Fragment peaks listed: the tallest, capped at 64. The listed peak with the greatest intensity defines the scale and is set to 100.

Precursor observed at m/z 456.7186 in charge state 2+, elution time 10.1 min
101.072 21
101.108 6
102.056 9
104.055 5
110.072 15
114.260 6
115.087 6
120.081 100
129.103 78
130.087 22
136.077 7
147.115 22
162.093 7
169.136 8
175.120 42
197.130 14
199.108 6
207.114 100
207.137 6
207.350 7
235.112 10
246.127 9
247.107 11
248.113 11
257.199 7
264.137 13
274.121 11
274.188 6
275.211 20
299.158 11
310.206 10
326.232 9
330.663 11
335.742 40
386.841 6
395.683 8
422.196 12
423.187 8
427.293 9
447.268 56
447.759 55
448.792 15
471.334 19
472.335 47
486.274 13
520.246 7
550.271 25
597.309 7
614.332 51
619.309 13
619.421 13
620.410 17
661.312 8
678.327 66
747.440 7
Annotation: 207.114 a_2+, 120.081 imm(F), 678.327 y_5+, 614.332 y_5-CH4SO+, 175.120 y_1+, 550.271 y_4+, 101.072 imm(Q), 330.663 y_5-H2O++, 235.112 b_2+, 102.056 imm(E), 274.188 y_2+, 104.055 imm(M)
Likeliest peptide: SFQEM(+15.99)VR
Estimated probability: 90%
Precursor mass error: +6.1 ppm
Intensity explained: 40%
Backbone bonds with an ion: 4 of 6
Protein match: VWA containing CoxE protein (DEACI_0221, A0A8S0W9V6)
Residues: 330-336
Organism: Acididesulfobacillus acetoxydans
Order taken from the database: S1-F2, E4-M5

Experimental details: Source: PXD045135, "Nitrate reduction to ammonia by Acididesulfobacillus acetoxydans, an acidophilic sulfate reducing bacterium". Sampled organism(s): Acididesulfobacillus acetoxydans. Conditions of this sample: strain: DSM 29876; material: cells; medium: anoxic basal medium with glycerol and yeast extract; time: mid-exponential phase; treatment: sulfate as electron acceptor (20 mM sulfate). Enzymatic digestion was performed using trypsin. Instrument and fragmentation method: Orbitrap Exploris 480, HCD.